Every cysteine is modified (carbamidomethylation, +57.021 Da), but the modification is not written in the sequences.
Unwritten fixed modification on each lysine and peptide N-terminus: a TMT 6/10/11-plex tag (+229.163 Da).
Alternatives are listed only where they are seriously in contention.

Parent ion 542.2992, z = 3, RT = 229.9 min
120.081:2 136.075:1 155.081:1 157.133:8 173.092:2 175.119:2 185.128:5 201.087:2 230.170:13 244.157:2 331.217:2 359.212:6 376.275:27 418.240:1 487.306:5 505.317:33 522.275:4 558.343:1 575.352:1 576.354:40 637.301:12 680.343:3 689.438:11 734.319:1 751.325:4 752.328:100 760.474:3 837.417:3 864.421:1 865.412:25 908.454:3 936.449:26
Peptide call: EYDDIALAEK
Chance of being right: 99%
Molecular formula: C67[13C]8H119N13[15N]2O24
Calculated mass: 1623.8761 Da
Precursor mass error: -0.2 ppm
Matched intensity: 96%
Backbone bonds with an ion: 9 of 9
Species: Chlamydomonas reinhardtii
Measured neutral mass: 1623.876 Da
Ion assignments: y1 376.275, y2 505.317, y3 576.354, y4 689.438, y5 760.474, b1 359.212, b2 522.275, b3 637.301, b4 752.328, b5 865.412, b6 936.449, y2-18 487.306, y2-18^2 244.157, y3-18 558.343, b4-18 734.319, a1 331.217, a5 837.417, a6 908.454, internal-IA-28 157.133, internal-AE-28 173.092, internal-IA 185.128, internal-AE 201.087, imm(Y) 136.075, whole tag 230.170

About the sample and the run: Biological source: Chlamydomonas reinhardtii. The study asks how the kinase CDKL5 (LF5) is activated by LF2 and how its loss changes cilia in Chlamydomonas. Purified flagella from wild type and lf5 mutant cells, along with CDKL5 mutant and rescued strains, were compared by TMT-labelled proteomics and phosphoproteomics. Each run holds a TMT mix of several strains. Protease: trypsin. Acquired with HCD fragmentation.